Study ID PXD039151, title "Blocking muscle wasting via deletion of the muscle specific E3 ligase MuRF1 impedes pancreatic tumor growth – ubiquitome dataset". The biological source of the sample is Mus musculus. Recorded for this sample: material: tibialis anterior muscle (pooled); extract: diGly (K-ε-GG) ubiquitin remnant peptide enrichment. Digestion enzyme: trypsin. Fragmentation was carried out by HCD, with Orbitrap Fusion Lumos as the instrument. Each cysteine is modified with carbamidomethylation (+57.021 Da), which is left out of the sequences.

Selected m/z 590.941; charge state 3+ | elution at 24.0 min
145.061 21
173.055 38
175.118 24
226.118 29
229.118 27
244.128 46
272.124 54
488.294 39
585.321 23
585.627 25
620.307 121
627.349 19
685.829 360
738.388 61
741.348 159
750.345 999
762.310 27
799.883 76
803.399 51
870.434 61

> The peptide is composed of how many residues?
Number of residues: 14.

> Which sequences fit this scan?
DGVEMTREDSYK(gg)AR - 0.99

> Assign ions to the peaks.
750.345 y11^2, 685.829 y10^2, 741.348 y11-H2O^2, 620.307 y9^2, 799.883 y12^2, 738.388 y5, 272.124 b3, 244.128 a3, 488.294 y3, 173.055 b2, 229.118 int(VE), 175.118 y1, 145.061 a2

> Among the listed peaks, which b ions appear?
b2 and b3.

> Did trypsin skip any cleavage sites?
Number missed: 1, directly after R7.

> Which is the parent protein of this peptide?
Myosin-binding protein C, fast-type (Mybpc2, Q5XKE0), residues 376 to 389.

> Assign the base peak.
Peak m/z 750.345 -> y11^2: the last 11 residues (EMTREDSYKAR), charge 2+.